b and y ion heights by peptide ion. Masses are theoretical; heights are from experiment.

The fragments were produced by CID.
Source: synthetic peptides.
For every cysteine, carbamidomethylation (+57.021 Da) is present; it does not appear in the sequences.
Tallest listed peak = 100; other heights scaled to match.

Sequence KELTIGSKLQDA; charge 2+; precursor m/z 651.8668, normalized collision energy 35
  258.145 = 5.0 "b2"
  333.140 = 3.0 "y3"
  371.229 = 10.0 "b3"
  429.258 = 2.0 "b8++"
  446.225 = 4.0 "y4"
  466.756 = 3.0 "y9++"
  472.277 = 9.0 "b4"
  485.800 = 6.0 "b9++"
  523.298 = 4.0 "y10++"
  549.830 = 20.0 "b10++"
  574.320 = 9.0 "y5"
  585.361 = 28.0 "b5"
  587.819 = 6.0 "y11++"
  607.343 = 100.0 "b11++"
  642.382 = 57.0 "b6"
  661.352 = 5.0 "y6"
  718.373 = 39.0 "y7"
  729.414 = 10.0 "b7"
  831.457 = 17.0 "y8"
  857.509 = 9.0 "b8"
  932.505 = 18.0 "y9"
  970.593 = 10.0 "b9"
  1045.589 = 15.0 "y10"
  1098.652 = 3.0 "b10"
  1174.631 = 15.0 "y11"

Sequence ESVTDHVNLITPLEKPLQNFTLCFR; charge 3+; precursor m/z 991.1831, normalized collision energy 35
  384.680 = 2.0 "b7++"
  441.701 = 4.0 "b8++"
  479.234 = 1.0 "y7++"
  482.218 = 7.0 "y3"
  498.243 = 3.0 "b9++"
  543.263 = 2.0 "y8++"
  554.785 = 3.0 "b10++"
  595.302 = 8.0 "y4"
  599.805 = 2.0 "y9++"
  605.309 = 2.0 "b11++"
  648.332 = 14.0 "y10++"
  669.284 = 9.0 "b6"
  696.350 = 7.0 "y5"
  710.378 = 3.0 "b13++"
  712.379 = 15.0 "y11++"
  768.352 = 17.0 "b7"
  774.899 = 2.0 "b14++"
  776.901 = 4.0 "y12++"
  833.443 = 6.0 "y13++"
  838.946 = 3.0 "b15++"
  843.418 = 8.0 "y6"
  882.395 = 71.0 "b8"
  887.473 = 3.0 "b16++"
  932.493 = 54.0 "y15++"
  944.015 = 4.0 "b17++"
  957.461 = 16.0 "y7"
  995.479 = 4.0 "b9"
  1045.577 = 10.0 "y17++"
  1065.066 = 3.0 "b19++"
  1085.520 = 10.0 "y8"
  1102.598 = 73.0 "y18++"
  1108.563 = 27.0 "b10"
  1138.600 = 5.0 "b20++"
  1152.133 = 27.0 "y19++"
  1189.124 = 2.0 "b21++"
  1198.604 = 6.0 "y9"
  1209.611 = 32.0 "b11"
  1220.662 = 21.0 "y20++"
  1245.666 = 6.0 "b22++"
  1278.176 = 15.0 "y21++"
  1295.656 = 100.0 "y10"
  1306.664 = 2.0 "b12"
  1325.681 = 3.0 "b23++"
  1328.699 = 4.0 "y22++"
  1378.234 = 1.0 "y23++"
  1399.215 = 3.0 "b24++"
  1419.748 = 3.0 "b13"
  1421.750 = 7.0 "y24++"
  1423.751 = 10.0 "y11"
  1548.790 = 12.0 "b14"
  1552.794 = 2.0 "y12"
  1676.885 = 4.0 "b15"
  1762.931 = 3.0 "y14"
  1863.979 = 3.0 "y15"

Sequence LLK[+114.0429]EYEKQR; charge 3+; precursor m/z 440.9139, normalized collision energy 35
  175.119 = 1.0 "y1"
  227.175 = 7.0 "b2"
  303.178 = 2.0 "y2"
  362.193 = 7.0 "y5++"
  426.714 = 5.0 "y6++"
  431.272 = 3.0 "y3"
  469.313 = 2.0 "b3"
  547.783 = 100.0 "y7++"
  560.315 = 2.0 "y4"
  598.356 = 2.0 "b4"
  604.325 = 64.0 "y8++"
  723.378 = 1.0 "y5"

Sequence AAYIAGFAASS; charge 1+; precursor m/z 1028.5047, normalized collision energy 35
  482.225 = 1.0 "y5"
  490.266 = 2.0 "b5"
  539.246 = 4.0 "y6"
  547.287 = 3.0 "b6"
  610.283 = 6.0 "y7"
  694.356 = 28.0 "b7"
  723.367 = 20.0 "y8"
  765.393 = 53.0 "b8"
  836.430 = 100.0 "b9"
  886.430 = 5.0 "y9"
  923.462 = 97.0 "b10"

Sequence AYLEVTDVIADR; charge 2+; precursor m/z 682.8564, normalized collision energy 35
  235.108 = 16.4 "b2"
  290.146 = 12.7 "y2"
  344.685 = 5.5 "y6++"
  348.192 = 18.2 "b3"
  361.183 = 41.8 "y3"
  395.209 = 5.5 "y7++"
  444.743 = 9.1 "y8++"
  474.267 = 50.9 "y4"
  477.234 = 32.7 "b4"
  509.264 = 7.3 "y9++"
  565.806 = 52.7 "y10++"
  573.336 = 27.3 "y5"
  576.303 = 72.7 "b5"
  647.338 = 41.8 "y11++"
  688.362 = 12.7 "y6"
  789.410 = 100.0 "y7"
  792.377 = 16.4 "b7"
  888.479 = 65.5 "y8"
  891.446 = 43.6 "b8"
  1004.530 = 40.0 "b9"
  1017.521 = 56.3 "y9"
  1075.567 = 14.6 "b10"
  1130.605 = 29.1 "y10"
  1190.594 = 7.3 "b11"

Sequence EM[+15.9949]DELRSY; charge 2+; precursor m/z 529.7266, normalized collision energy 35
  182.081 = 30.0 "y1"
  269.113 = 44.0 "y2"
  277.085 = 5.0 "b2"
  392.112 = 3.0 "b3"
  425.214 = 100.0 "y3"
  439.190 = 19.0 "b7++"
  465.205 = 4.0 "y7++"
  521.155 = 56.0 "b4"
  538.298 = 58.0 "y4"
  634.239 = 4.0 "b5"
  667.341 = 10.0 "y5"
  782.368 = 27.0 "y6"
  790.340 = 6.0 "b6"
  877.372 = 21.0 "b7"

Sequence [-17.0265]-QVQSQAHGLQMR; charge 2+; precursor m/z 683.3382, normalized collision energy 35
  211.108 = 3.0 "b2"
  306.159 = 5.0 "y2"
  339.166 = 36.0 "b3"
  371.195 = 5.0 "y6++"
  381.680 = 3.0 "b7++"
  406.713 = 4.0 "y7++"
  410.191 = 2.0 "b8++"
  426.198 = 11.0 "b4"
  434.218 = 25.0 "y3"
  466.733 = 14.0 "b9++"
  470.743 = 4.0 "y8++"
  514.259 = 22.0 "y9++"
  530.762 = 1.0 "b10++"
  547.302 = 14.0 "y4"
  554.257 = 30.0 "b5"
  578.288 = 11.0 "y10++"
  596.282 = 3.0 "b11++"
  604.324 = 100.0 "y5"
  625.294 = 50.0 "b6"
  627.822 = 5.0 "y11++"
  741.382 = 88.0 "y6"
  762.353 = 35.0 "b7"
  812.420 = 64.0 "y7"
  819.374 = 15.0 "b8"
  932.458 = 29.0 "b9"
  940.478 = 11.0 "y8"
  1027.510 = 14.0 "y9"
  1060.517 = 13.0 "b10"
  1191.557 = 11.0 "b11"

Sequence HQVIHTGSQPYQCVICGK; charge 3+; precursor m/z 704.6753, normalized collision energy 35
  266.125 = 10.0 "b2"
  288.662 = 1.0 "y5++"
  308.172 = 4.0 "b5++"
  358.696 = 7.0 "b6++"
  364.165 = 20.0 "y3"
  365.193 = 6.0 "b3"
  387.206 = 6.0 "b7++"
  430.722 = 11.0 "b8++"
  432.707 = 2.0 "y7++"
  477.249 = 35.0 "y4"
  478.277 = 12.0 "b4"
  494.752 = 62.0 "b9++"
  514.239 = 2.0 "y8++"
  543.278 = 9.0 "b10++"
  562.765 = 95.0 "y9++"
  576.317 = 16.0 "y5"
  615.336 = 28.0 "b5"
  624.810 = 27.0 "b11++"
  670.310 = 2.0 "y11++"
  688.839 = 26.0 "b12++"
  698.821 = 15.0 "y12++"
  716.384 = 4.0 "b6"
  736.348 = 23.0 "y6"
  749.345 = 16.0 "y13++"
  768.854 = 12.0 "b13++"
  773.405 = 11.0 "b7"
  817.874 = 23.0 "y14++"
  860.437 = 8.0 "b8"
  864.407 = 26.0 "y7"
  874.930 = 48.0 "b15++"
  923.951 = 47.0 "y16++"
  954.946 = 23.0 "b16++"
  983.457 = 6.0 "b17++"
  988.496 = 82.0 "b9"
  1027.470 = 14.0 "y8"
  1124.523 = 100.0 "y9"
  1248.612 = 1.0 "b11"
  1252.581 = 2.0 "y10"
  1339.613 = 1.0 "y11"
  1376.671 = 1.0 "b12"
  1396.635 = 3.0 "y12"

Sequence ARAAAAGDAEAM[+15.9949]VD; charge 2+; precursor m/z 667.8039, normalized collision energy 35
  228.146 = 3.0 "b2"
  233.113 = 4.0 "y2"
  299.183 = 2.0 "b3"
  342.675 = 1.0 "b8++"
  370.220 = 4.0 "b4"
  380.149 = 7.0 "y3"
  441.257 = 6.0 "b5"
  442.715 = 4.0 "b10++"
  451.186 = 8.0 "y4"
  478.233 = 6.0 "b11++"
  512.294 = 10.0 "b6"
  551.751 = 75.0 "b12++"
  569.315 = 9.0 "b7"
  580.228 = 6.0 "y5"
  601.285 = 100.0 "b13++"
  632.285 = 4.0 "y13++"
  651.265 = 6.0 "y6"
  684.342 = 8.0 "b8"
  755.379 = 7.0 "b9"
  823.314 = 5.0 "y8"
  884.422 = 20.0 "b10"
  894.351 = 6.0 "y9"
  955.459 = 16.0 "b11"
  965.388 = 4.0 "y10"
  1102.495 = 19.0 "b12"
  1107.462 = 2.0 "y12"

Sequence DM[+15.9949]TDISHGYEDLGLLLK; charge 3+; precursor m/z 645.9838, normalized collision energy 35
  243.686 = 5.3 "y4++"
  260.197 = 4.3 "y2"
  263.070 = 7.4 "b2"
  328.739 = 2.1 "y6++"
  364.117 = 2.1 "b3"
  373.281 = 4.3 "y3"
  386.252 = 2.1 "y7++"
  408.663 = 1.1 "b7++"
  437.174 = 2.1 "b8++"
  450.774 = 2.1 "y8++"
  479.144 = 3.2 "b4"
  486.365 = 7.4 "y4"
  518.706 = 8.5 "b9++"
  532.305 = 5.3 "y9++"
  543.386 = 23.4 "y5"
  560.816 = 6.4 "y10++"
  583.227 = 9.6 "b10++"
  592.228 = 10.6 "b5"
  629.346 = 21.3 "y11++"
  656.471 = 9.6 "y6"
  672.862 = 14.9 "y12++"
  679.260 = 5.3 "b6"
  697.282 = 8.5 "b12++"
  725.793 = 6.4 "b13++"
  729.404 = 22.3 "y13++"
  771.497 = 13.8 "y7"
  782.335 = 8.5 "b14++"
  786.917 = 20.2 "y14++"
  816.319 = 5.3 "b7"
  837.441 = 100.0 "y15++"
  838.877 = 36.2 "b15++"
  873.341 = 2.1 "b8"
  895.419 = 8.5 "b16++"
  900.540 = 8.5 "y8"
  910.959 = 2.1 "y16++"
  1036.404 = 2.1 "b9"
  1063.603 = 2.1 "y9"
  1120.625 = 3.2 "y10"

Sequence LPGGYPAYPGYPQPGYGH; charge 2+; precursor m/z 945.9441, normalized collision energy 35
  376.162 = 2.0 "y3"
  433.183 = 2.0 "y4"
  488.250 = 15.0 "b5"
  530.236 = 38.0 "y5"
  585.303 = 1.0 "b6"
  618.278 = 2.0 "y11++"
  656.340 = 8.0 "b7"
  658.294 = 2.0 "y6"
  702.323 = 6.0 "y13++"
  755.347 = 38.0 "y7"
  783.854 = 4.0 "y14++"
  812.365 = 4.0 "y15++"
  819.404 = 62.0 "b8"
  840.876 = 3.0 "y16++"
  889.402 = 14.0 "y17++"
  916.456 = 12.0 "b9"
  918.410 = 9.0 "y8"
  973.478 = 3.0 "b10"
  975.432 = 5.0 "y9"
  1072.485 = 100.0 "y10"
  1136.541 = 32.0 "b11"
  1233.594 = 3.0 "b12"
  1235.548 = 11.0 "y11"
  1306.585 = 3.0 "y12"
  1361.652 = 29.0 "b13"
  1403.638 = 45.0 "y13"
  1515.727 = 1.0 "b15"
  1678.790 = 4.0 "b16"
  1680.744 = 3.0 "y16"
  1735.812 = 3.0 "b17"